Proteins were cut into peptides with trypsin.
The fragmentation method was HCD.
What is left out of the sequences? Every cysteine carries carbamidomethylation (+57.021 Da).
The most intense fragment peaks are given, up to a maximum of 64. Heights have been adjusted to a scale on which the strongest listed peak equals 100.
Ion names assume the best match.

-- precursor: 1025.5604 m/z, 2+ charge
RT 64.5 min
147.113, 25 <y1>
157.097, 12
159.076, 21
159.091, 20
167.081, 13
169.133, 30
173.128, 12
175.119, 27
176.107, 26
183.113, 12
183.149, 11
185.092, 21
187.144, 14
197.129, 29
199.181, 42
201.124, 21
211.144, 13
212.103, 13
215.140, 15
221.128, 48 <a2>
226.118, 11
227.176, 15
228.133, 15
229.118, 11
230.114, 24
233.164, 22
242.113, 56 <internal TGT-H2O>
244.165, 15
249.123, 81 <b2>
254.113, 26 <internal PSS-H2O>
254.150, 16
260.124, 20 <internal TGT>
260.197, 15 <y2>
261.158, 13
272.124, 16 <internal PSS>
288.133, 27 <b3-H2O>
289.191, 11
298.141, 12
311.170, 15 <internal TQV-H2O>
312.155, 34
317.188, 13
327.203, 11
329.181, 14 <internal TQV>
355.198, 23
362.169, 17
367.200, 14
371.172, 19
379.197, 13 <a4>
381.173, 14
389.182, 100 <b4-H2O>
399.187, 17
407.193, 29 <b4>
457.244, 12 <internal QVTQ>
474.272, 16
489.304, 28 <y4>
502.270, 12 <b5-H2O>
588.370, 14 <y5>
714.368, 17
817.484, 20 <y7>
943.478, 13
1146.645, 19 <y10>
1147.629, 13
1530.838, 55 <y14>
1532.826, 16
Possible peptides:
1) FTGTIPSSISELTQVTQLK - 99%
Modified residues: none
Chemical formula: C91H152N22O31
Theoretical neutral mass: 2049.0994 Da
Mass error: +3.3 ppm
Matched intensity: 46%